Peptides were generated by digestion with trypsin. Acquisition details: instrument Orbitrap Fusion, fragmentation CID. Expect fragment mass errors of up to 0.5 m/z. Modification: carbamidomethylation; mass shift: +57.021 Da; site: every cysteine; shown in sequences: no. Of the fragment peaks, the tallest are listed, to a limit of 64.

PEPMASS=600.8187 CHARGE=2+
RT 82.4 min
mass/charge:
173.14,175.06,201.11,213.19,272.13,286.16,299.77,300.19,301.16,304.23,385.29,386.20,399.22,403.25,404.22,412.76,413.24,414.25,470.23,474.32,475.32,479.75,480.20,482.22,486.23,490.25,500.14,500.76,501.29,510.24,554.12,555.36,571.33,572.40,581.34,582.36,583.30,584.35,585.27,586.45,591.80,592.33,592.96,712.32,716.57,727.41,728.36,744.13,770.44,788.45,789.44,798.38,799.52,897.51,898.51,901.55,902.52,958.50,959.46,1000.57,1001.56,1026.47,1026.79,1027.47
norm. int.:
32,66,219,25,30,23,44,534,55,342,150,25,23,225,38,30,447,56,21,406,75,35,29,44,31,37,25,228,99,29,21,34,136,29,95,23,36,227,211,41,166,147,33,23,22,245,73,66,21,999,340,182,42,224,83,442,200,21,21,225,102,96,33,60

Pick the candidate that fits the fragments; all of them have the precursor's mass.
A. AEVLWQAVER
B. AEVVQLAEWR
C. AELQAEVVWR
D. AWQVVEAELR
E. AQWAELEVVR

The answer is AEVLWQAVER, option A. The b and y ions that match come to 15 for A, 9 for B, 5 for C, 5 for D and 7 for E.

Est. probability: 0.99
Ion assignments: 173.14 is a2+; 175.06 is y1+; 201.11 is b2+; 272.13 is a3+; 286.16 is y2-H2O+; 300.19 is b3+; 304.23 is y2+; 385.29 is a4+; 403.25 is y3+; 404.22 is y3+ isotope; 413.24 is b4+; 414.25 is b4+ isotope; 474.32 is y4+; 475.32 is y4+ isotope; 500.76 is y8++; 571.33 is a5+; 581.34 is b5-H2O+; 582.36 is b5-H2O+ isotope; 584.35 is y5-H2O+; 591.80 is precursor-H2O++; 727.41 is b6+; 728.36 is b6+ isotope; 788.45 is y6+; 789.44 is y6+ isotope; 798.38 is b7+; 799.52 is b7+ isotope; 897.51 is b8+; 898.51 is b8+ isotope; 901.55 is y7+; 902.52 is y7+ isotope; 1000.57 is y8+; 1001.56 is y8+ isotope; 1026.47 is b9+